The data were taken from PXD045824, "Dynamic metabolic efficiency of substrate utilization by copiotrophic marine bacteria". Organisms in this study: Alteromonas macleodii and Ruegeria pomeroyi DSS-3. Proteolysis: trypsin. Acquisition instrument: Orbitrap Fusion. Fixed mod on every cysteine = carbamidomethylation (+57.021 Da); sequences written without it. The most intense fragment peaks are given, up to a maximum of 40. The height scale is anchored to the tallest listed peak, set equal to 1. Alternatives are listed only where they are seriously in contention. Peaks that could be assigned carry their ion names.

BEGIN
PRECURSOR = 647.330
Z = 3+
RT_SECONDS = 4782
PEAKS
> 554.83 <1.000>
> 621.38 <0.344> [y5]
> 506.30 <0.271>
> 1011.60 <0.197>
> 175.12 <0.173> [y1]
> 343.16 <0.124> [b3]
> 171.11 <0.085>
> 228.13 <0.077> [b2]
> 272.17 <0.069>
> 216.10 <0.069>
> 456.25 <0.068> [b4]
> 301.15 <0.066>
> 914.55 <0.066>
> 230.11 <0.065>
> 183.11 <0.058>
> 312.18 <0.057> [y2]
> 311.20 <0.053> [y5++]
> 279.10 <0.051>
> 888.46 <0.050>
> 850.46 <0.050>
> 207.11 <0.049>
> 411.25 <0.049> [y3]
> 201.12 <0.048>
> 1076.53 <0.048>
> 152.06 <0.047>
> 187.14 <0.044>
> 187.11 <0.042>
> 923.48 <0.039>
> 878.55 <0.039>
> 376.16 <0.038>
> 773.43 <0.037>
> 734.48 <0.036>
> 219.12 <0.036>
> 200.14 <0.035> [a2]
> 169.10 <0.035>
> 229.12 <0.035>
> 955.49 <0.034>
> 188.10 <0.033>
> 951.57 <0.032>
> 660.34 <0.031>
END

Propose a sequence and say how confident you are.
LNDIM[+15.9949]VENGGM[+15.9949]IPLVHR [99%]

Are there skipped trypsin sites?
No.